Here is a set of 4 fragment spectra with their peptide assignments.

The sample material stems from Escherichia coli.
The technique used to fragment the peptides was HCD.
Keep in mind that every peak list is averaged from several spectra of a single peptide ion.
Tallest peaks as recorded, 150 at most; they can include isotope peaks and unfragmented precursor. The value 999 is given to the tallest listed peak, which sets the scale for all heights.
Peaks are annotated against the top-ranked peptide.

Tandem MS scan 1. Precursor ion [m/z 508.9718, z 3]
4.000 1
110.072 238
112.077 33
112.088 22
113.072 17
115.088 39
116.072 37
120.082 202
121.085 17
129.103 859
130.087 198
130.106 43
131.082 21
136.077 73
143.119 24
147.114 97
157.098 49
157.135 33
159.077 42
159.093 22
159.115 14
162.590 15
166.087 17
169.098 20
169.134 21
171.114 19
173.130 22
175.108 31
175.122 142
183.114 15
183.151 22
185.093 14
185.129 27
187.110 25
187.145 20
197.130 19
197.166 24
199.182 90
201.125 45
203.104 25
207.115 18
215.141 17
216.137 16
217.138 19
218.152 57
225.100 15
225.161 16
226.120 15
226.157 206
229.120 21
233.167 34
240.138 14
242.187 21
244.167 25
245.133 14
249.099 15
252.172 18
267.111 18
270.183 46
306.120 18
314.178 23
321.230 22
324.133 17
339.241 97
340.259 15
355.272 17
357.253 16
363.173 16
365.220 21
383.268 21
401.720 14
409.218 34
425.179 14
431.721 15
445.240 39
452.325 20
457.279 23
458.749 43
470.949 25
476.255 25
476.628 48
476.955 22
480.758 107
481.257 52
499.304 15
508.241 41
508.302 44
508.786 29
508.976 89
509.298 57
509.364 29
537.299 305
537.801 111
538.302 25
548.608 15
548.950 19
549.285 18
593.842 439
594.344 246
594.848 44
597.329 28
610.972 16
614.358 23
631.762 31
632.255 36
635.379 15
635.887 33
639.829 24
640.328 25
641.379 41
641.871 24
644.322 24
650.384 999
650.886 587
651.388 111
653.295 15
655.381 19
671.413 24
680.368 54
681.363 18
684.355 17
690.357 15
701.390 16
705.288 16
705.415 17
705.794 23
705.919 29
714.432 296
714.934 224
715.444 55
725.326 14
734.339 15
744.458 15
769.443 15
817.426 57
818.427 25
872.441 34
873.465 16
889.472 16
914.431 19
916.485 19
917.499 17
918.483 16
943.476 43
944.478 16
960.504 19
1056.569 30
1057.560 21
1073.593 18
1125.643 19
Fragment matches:
y1 175.122
y4 614.358
y5 701.390
y6^2 401.720
y7 889.472
y7^2 445.240
y8 960.504
y8^2 480.758
y9 1073.593
y9^2 537.299
y10^2 593.842
y11^2 650.384
y12^2 714.432
y12^3 476.628
b2 226.157
b3 339.241
b4 452.325
y4-NH3 597.329
y5-NH3 684.355
y7-NH3 872.441
y8-NH3 943.476
y9-NH3 1056.569
y11-H2O^2 641.379
y11-NH3^2 641.871
y12-NH3^2 705.919
b3-H2O 321.230
b4-NH3^2 218.152
precursor^3 508.976
internal AS-CO 131.082
internal SP-CO 157.098
internal LA-CO 157.135
internal AS 159.077
internal SP 185.093
internal LA 185.129
internal KL 242.187
internal LIL 340.259
internal KLI 355.272
imm R-NH3 112.088
imm W 159.093
y12^3 iso1 476.955
y8^2 iso1 481.257
y9^2 iso1 537.801
y9^2 iso2 538.302
y10^2 iso1 594.344
y10^2 iso2 594.848
y11^2 iso1 650.886
y11^2 iso2 651.388
y12^2 iso1 714.934
y12^2 iso2 715.444
y8-NH3 iso1 944.478
y9-NH3 iso1 1057.560
Sequence: PKLILASTSPWRR (99%)
Molecular formula: C70H117N21O17; Organism: Escherichia coli

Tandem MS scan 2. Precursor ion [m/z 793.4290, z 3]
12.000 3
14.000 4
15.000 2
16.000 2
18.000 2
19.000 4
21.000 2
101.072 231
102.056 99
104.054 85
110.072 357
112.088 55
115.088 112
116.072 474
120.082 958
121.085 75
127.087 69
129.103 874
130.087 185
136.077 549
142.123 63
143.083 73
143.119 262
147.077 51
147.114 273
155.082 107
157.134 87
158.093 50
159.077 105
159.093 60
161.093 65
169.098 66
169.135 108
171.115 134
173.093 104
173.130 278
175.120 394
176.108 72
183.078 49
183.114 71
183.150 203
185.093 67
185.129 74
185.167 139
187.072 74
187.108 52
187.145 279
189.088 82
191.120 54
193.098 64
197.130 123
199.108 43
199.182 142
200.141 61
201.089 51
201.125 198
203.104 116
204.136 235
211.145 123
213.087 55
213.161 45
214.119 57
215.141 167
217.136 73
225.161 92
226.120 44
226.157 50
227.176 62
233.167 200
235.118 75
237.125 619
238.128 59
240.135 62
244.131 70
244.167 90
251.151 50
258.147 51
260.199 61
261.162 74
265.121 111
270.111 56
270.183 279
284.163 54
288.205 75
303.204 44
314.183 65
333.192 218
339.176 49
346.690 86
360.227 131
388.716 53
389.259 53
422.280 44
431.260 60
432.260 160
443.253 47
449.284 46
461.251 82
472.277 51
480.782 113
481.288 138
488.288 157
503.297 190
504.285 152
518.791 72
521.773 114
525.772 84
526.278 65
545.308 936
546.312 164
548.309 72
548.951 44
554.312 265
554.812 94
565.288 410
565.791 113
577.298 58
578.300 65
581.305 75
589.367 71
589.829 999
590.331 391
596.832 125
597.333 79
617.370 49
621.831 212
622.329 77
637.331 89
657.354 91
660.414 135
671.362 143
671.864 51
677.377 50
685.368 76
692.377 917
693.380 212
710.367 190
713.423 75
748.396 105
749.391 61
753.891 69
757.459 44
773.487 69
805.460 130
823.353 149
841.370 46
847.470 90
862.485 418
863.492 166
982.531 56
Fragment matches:
y1 147.114
y2 204.136
y3 303.204
y4 360.227
y5 431.260
y6 488.288
y7 545.308
y8 692.377
y8^2 346.690
y9 805.460
y10 862.485
b2 213.161
y1-H2O 129.103
y1-NH3 130.087
y2-NH3 187.108
b5-H2O 554.312
a2 185.167
internal GVG 214.119
internal VGL 270.183
internal AKGG 314.183
imm M 104.054
imm F 120.082
imm F iso1 121.085
y7 iso1 546.312
y8 iso1 693.380
y10 iso1 863.492
Sequence: VIDLMC[Carbamidomethyl]PFAKGGKVGLFGGAGVGK (90%)
Molecular formula: C108H176N28O28S2; Organism: Escherichia coli

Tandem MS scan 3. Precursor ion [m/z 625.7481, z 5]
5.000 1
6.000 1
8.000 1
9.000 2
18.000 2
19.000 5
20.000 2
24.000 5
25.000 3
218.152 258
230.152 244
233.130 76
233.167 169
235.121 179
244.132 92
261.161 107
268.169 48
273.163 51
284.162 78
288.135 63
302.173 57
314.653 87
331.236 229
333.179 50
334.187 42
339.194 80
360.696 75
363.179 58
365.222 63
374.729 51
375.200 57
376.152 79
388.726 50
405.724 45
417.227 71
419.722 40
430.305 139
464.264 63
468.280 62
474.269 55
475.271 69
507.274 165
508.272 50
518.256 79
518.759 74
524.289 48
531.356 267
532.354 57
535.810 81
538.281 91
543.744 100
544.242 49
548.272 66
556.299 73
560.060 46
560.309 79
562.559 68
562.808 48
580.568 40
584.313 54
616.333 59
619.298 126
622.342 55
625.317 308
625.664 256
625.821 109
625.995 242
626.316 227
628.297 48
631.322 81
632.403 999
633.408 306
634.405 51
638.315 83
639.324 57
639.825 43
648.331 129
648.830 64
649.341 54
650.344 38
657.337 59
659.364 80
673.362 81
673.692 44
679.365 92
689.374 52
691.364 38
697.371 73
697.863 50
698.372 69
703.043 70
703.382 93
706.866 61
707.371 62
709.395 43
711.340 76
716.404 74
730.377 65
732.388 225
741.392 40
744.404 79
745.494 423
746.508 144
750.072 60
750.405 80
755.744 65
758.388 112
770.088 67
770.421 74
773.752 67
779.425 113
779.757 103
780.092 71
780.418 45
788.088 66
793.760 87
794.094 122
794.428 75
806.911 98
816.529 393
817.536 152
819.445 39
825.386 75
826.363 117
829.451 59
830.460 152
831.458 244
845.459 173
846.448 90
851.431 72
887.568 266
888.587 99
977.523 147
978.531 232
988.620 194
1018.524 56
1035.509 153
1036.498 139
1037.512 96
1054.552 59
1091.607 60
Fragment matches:
y2 218.152
y3 331.236
y4 430.305
y5 531.356
y6 632.403
y7 745.494
y8 816.529
y9 887.568
y10 988.620
b2 230.152
b4 464.264
b6^2 339.194
b7^2 388.726
b8^2 417.227
b5-H2O^2 273.163
b6-H2O 659.364
precursor-NH3^5 622.342
internal TAA 244.132
internal TTV-H2O 284.162
internal TTV 302.173
internal PHV 334.187
y5 iso1 532.354
y6 iso1 633.408
y6 iso2 634.405
y7 iso1 746.508
y8 iso1 817.536
Sequence: TKPHVNVGTIGHVDHGK[Carboxy]TTLTAAITTVLAK (99%)
Molecular formula: C137H230N40O43

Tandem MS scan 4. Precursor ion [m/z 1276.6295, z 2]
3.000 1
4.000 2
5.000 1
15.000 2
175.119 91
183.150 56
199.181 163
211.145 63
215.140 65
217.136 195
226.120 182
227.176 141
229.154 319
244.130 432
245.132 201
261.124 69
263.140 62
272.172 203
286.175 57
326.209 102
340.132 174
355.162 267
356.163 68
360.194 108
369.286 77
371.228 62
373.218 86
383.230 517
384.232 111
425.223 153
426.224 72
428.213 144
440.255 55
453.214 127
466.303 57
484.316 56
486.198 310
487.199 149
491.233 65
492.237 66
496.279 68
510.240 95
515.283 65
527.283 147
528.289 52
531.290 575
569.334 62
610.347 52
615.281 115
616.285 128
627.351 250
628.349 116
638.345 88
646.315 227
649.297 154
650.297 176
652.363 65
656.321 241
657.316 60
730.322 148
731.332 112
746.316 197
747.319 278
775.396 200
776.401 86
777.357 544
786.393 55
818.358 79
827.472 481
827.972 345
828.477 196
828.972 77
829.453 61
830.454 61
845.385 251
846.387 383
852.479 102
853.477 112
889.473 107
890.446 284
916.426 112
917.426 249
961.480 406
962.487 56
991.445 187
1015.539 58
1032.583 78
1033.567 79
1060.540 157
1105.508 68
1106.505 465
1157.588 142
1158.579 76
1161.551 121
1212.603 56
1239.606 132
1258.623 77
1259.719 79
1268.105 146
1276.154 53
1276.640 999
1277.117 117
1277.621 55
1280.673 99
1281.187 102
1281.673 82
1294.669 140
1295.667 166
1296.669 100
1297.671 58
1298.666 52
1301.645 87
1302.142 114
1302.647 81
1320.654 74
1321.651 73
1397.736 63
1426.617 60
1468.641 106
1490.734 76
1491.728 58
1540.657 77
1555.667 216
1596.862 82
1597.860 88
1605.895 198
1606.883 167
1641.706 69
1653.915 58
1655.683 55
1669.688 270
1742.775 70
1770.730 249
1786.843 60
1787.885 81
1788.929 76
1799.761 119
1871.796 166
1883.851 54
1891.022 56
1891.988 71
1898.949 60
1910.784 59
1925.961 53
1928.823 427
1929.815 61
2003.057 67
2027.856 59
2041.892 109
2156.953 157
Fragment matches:
y1 175.119
y2 272.172
y3 373.218
y5 531.290
y6 646.315
y7 777.357
y8 890.446
y9 961.480
y10 1060.540
y16 1742.775
y23-NH3^2 1239.606
b13-NH3^2 627.351
precursor-NH3^2 1268.105
precursor^2 1276.640
y9 iso1 962.487
Sequence: GKIIGIDLGTTNSC[Cysteinyl]VAIMDGTTPR (90%)
Molecular formula: C105H182N30O37S3; Organism: Escherichia coli